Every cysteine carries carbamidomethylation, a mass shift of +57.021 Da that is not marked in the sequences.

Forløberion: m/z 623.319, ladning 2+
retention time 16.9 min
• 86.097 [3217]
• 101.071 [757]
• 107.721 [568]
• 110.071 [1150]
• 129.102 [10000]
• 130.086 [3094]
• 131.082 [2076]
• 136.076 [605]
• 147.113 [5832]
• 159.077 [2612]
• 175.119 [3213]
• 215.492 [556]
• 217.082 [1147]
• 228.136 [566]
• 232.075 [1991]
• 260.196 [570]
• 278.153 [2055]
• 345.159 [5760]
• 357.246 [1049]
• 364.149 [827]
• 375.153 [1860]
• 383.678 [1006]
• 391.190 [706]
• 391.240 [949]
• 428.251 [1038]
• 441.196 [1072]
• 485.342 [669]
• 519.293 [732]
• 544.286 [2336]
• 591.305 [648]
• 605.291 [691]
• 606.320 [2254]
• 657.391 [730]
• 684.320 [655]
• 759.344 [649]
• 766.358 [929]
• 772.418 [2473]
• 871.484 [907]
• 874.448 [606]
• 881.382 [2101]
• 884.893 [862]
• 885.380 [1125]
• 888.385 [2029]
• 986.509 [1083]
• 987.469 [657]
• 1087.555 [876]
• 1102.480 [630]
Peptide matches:
* SATDVDGDKPIK - 99%
Formula: C52H88N14O21; Calculated monoisotopic mass: 1244.6248 Da; Intensity explained: 51%; Backbone bonds with an ion: 9 of 11
Fragment matches:
y1-H2O: 129.102
y1: 147.113
immonium L/I: 86.097
y1-NH3: 130.086
b2: 159.077
y7: 772.418
y10^2: 544.286
a2: 131.082
b4: 375.153
y9: 986.509
y3: 357.246
y8: 871.484
y10: 1087.555
y6: 657.391
y4: 485.342
y2: 260.196

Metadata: The sample under study is from Nasonia vitripennis. Digestion of the proteins employed trypsin. Measurements were performed with Q Exactive HF as the instrument.